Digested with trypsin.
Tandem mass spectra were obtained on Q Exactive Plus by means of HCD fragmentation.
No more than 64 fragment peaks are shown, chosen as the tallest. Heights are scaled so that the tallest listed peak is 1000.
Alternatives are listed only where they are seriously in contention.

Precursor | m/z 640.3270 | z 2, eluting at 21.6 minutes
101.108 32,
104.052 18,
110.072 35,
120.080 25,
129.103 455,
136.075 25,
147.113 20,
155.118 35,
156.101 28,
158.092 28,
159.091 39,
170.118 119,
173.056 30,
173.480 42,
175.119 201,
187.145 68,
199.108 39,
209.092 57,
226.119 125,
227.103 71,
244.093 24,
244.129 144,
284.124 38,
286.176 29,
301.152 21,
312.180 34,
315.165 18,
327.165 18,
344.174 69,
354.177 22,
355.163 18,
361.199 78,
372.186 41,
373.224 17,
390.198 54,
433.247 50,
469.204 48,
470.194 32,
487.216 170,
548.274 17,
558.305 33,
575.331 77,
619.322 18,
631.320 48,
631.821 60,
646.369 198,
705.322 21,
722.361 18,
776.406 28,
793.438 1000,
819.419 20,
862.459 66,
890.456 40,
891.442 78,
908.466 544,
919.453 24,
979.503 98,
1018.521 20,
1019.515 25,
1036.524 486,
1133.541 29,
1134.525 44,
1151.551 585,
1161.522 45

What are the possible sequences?
- KDGADFAK[+86.0368]WR - 0.90

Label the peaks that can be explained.
793.438 y5 | 1151.551 y9 | 908.466 y6 | 1036.524 y8 | 175.119 y1 | 646.369 y4 | 487.216 b5 | 244.129 b2 | 226.119 b2-H2O | 979.503 y7 | 891.442 y6-NH3 | 361.199 y2 | 575.331 y3 | 227.103 b2-NH3 | 344.174 y2-NH3 | 631.821 parent-H2O 2+ isotope | 433.247 internal-FAK[+86.0368] | 469.204 b5-H2O | 631.320 parent-H2O 2+ | 1134.525 y9-NH3 | 372.186 b4 | 890.456 y6-H2O | 159.091 Imm-W | 284.124 b3-NH3 | 558.305 y3-NH3 | 470.194 b5-NH3 | 101.108 a1 | 173.056 internal-DG | 1133.541 y9-H2O | 286.176 internal-AK[+86.0368] | 776.406 y5-NH3 | 158.092 y1-NH3 | 1019.515 y8-H2O isotope | 120.080 Imm-F | 919.453 b8 | 244.093 internal-DGA | 354.177 b4-H2O | 705.322 b7 | 301.152 b3 | 1018.521 y8-H2O | 355.163 b4-NH3 | 619.322 internal-FAK[+86.0368]W | 548.274 internal-DFAK[+86.0368]